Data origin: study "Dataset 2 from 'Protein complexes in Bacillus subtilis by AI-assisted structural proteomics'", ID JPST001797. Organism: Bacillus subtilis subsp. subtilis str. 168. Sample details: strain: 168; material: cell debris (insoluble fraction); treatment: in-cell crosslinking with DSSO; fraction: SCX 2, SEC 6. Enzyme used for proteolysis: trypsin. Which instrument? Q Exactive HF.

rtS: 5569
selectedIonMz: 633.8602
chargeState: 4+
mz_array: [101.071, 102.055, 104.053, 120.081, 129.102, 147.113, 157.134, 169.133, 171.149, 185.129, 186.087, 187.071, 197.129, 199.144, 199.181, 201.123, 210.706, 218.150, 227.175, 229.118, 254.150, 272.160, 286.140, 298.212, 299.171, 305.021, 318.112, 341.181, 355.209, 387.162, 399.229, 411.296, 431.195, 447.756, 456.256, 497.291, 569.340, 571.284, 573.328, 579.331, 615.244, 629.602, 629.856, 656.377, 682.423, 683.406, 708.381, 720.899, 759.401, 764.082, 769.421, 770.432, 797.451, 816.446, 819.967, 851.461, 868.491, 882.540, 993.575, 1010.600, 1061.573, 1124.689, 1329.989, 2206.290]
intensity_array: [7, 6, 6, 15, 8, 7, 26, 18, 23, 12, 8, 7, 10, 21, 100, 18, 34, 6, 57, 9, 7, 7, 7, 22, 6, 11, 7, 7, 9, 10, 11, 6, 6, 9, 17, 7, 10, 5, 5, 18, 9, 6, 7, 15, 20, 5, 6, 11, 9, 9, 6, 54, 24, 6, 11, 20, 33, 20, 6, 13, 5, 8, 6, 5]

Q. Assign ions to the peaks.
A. {"y1 +K": 147.113, "y2 +A": 218.150, "y3 +H": 355.209, "y4 +T": 456.256, "y5 +I": 569.340, "y6 +L": 682.423, "y8 +SL": 882.540, "y9 +Q": 1010.600, "y12^2 +GMI": 656.377, "y13^2 +E": 720.899, "y14^2 +V": 770.432, "y15^2 +V": 819.967, "y16^2 +P": 868.491, "y16^3": 579.331, "y20^2": 1061.573, "y22^3 +AL": 769.421, "b2 +II": 227.175, "b3 +A": 298.212, "b4 +L": 411.296, "b7 +SAN": 683.406, "b8 +N": 797.451, "b10 +PV": 993.575, "y1-H2O": 129.102, "y2-NH3": 201.123, "y9-NH3^2": 497.291, "a2": 199.181, "precursor-NH3^4": 629.602, "internal-IA-CO": 157.134, "internal-PV-CO": 169.133, "internal-VV-CO": 171.149, "internal-IA": 185.129, "internal-AN": 186.087, "internal-EG": 187.071, "internal-PV": 197.129, "internal-VV": 199.144, "internal-VE": 229.118, "internal-ALS-H2O": 254.150, "internal-ALS": 272.160, "internal-VEG": 286.140, "internal-EGM": 318.112, "internal-SANN": 387.162, "internal-EGMI": 431.195, "immonium Q": 101.071, "immonium E": 102.055, "immonium M": 104.053, "precursor-NH3^4 M+1": 629.856}

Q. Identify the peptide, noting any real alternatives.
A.
1. IIALSANNPVVEGMIQSLLITHAK - 0.99

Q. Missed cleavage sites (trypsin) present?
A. None were missed.

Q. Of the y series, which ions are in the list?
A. y1, y2, y3, y4, y5, y6, y8, y9, y12, y13, y14, y15, y16, y20 and y22.

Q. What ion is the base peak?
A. The peak at m/z 199.181 is a2: the first 2 residues (II), charge 1+, minus CO.

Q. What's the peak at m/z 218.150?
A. m/z 218.150 is identified as y2, representing the last 2 residues (AK), charge 1+.